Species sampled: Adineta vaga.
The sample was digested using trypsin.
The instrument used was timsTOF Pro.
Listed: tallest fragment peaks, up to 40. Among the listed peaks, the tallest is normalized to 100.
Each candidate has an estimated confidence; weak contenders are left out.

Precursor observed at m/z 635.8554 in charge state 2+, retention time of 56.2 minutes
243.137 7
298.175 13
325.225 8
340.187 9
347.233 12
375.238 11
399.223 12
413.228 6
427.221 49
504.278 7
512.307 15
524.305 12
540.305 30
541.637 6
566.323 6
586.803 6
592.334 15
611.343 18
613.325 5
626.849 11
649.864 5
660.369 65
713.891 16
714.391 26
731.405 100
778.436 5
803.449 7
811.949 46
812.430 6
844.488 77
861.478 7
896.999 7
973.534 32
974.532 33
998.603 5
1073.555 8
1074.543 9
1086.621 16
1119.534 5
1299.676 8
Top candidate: SPLEIAGVQ(deam)SIR (prob. 99%)
Observed mass: 1269.696 Da
Marked peaks:
243.137  LE internal
298.175  b3
340.187  PLE internal
375.238  y3
399.223  a4
427.221  b4
504.278  y4
512.307  a5
524.305  PLEIA internal
540.305  b5
592.334  y11++
611.343  b6
626.849  precursor-H2O++
660.369  y6
714.391  y7-NH3
731.405  y7
844.488  y8
973.534  y9
974.532  y9 iso1
1086.621  y10